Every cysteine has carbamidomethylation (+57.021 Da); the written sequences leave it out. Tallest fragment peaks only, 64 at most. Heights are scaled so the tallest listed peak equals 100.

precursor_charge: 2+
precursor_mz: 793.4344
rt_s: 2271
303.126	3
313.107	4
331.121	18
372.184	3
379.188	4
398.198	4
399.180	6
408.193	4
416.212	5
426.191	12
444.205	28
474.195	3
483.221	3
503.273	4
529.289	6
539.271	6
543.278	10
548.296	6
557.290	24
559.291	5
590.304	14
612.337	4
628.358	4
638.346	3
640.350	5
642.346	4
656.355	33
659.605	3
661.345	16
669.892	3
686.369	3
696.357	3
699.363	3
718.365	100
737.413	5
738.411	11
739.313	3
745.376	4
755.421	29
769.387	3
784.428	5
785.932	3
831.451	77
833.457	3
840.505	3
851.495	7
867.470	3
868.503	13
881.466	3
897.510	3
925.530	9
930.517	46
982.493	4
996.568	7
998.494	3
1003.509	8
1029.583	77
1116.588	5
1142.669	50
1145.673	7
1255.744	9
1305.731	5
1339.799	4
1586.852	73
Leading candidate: DNTIIVVLGASGDLAK 99%
PTMs: none; Formula: C69H120N18O24; Calculated mass: 1584.8723 Da; Error: -11.4 ppm; Matched intensity: 74%; Bond coverage: 9 of 15; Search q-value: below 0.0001; Source protein: Glucose-6-phosphate 1-dehydrogenase (PDIGIT_LOCUS6384, A0A9W4UBU6); Position in protein: 21-36; Species: Periconia digitata; Precursor neutral mass: 1584.854 Da; Order not shown by the fragments: D1-T3, G12-K16
Fragment matches:
303.126,a3
313.107,b3-H2O
331.121,b3
416.212,a4
426.191,b4-H2O
444.205,b4
503.273,y5
529.289,a5
539.271,b5-H2O
557.290,b5
590.304,y6
628.358,a6
638.346,b6-H2O
656.355,b6
661.345,y7
669.892,y14-H2O++
718.365,y8
737.413,b7-H2O
755.421,b7
784.428,precursor-H2O++
831.451,y9
840.505,a8
868.503,b8
925.530,b9
930.517,y10
996.568,b10
1029.583,y11
1142.669,y12
1255.744,y13

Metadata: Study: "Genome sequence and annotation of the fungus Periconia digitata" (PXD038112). The specimen is from Periconia digitata. Recorded for this sample: strain: Y3 (CNCM I-4278); material: mycelium. Proteins were proteolysed with trypsin. These spectra were measured on timsTOF Pro.